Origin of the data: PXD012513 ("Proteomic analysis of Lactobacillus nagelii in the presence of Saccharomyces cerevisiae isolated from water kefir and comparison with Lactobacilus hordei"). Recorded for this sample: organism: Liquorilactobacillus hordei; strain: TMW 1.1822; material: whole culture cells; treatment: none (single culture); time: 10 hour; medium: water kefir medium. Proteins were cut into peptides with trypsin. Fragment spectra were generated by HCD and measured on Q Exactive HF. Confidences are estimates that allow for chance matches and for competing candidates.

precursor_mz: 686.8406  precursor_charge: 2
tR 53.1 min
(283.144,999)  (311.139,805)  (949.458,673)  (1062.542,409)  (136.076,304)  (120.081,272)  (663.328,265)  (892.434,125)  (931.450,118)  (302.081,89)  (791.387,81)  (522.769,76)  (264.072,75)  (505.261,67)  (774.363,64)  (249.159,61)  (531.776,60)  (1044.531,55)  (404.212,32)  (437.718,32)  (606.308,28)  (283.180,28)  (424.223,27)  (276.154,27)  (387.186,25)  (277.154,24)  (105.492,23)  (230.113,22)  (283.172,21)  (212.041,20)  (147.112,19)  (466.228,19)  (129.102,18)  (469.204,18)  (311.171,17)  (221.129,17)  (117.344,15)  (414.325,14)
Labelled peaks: 147.112: y1; 276.154: y2; 404.212: y3; 505.261: y4; 606.308: y5; 663.328: y6; 791.387: y7; 892.434: y8; 949.458: y9; 1062.542: y10; 531.776: y10²⁺; 311.139: b2; 424.223: b3; 129.102: y1-H2O; 387.186: y3-NH3; 774.363: y7-NH3; 437.718: y8-H2O²⁺; 931.450: y9-H2O; 466.228: y9-H2O²⁺; 1044.531: y10-H2O; 522.769: y10-H2O²⁺; 283.144: a2; 230.113: internal-TQ; 249.159: internal-YI-CO; 277.154: internal-YI; 120.081: Imm-F; 136.076: Imm-Y
ID: FYIGTQGTTQEK
Posterior probability: 99%
Mods: none
Molecular formula: C61H93N15O21
Calculated monoisotopic mass: 1371.6670 Da
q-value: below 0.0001
Protein's organism: Liquorilactobacillus hordei
Residues whose order the peaks leave open: F1-Y2